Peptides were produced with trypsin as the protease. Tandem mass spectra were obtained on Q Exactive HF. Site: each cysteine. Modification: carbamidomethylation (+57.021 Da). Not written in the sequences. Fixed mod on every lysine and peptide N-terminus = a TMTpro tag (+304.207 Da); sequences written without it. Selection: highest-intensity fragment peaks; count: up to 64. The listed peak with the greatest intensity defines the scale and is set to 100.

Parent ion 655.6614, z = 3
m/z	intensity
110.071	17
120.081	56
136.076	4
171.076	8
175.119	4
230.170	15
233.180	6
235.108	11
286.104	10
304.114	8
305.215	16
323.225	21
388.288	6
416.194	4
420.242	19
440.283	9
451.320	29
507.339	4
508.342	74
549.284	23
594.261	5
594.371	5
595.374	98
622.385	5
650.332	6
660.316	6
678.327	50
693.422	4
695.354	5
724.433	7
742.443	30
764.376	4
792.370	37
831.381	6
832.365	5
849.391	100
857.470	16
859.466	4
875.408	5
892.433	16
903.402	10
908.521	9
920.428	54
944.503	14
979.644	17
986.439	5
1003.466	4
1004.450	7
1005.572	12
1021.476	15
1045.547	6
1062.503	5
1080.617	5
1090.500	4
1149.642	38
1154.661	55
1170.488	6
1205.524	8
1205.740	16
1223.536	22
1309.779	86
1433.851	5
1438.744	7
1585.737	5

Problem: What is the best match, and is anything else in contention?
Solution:
  DEENGATSDFSGK	99%

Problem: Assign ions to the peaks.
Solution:
Imm-F: 120.08
int. FS: 235.11
int. TSD-H2O: 286.10
int. TSD: 304.11
tag ion: 305.22
b1: 420.24
y1: 451.32
y2: 508.34
b2: 549.28
y3: 595.37
a3: 650.33
b3-H2O: 660.32
b3: 678.33
y4-H2O: 724.43
y4: 742.44
a4: 764.38
b4: 792.37
b5-H2O: 831.38
b5-NH3: 832.37
b5: 849.39
y5: 857.47
a6: 892.43
b6-NH3: 903.40
b6: 920.43
y6: 944.50
b7-H2O: 1003.47
b7-NH3: 1004.45
b7: 1021.48
y7: 1045.55
b8-H2O: 1090.50
b9-H2O: 1205.52
b9: 1223.54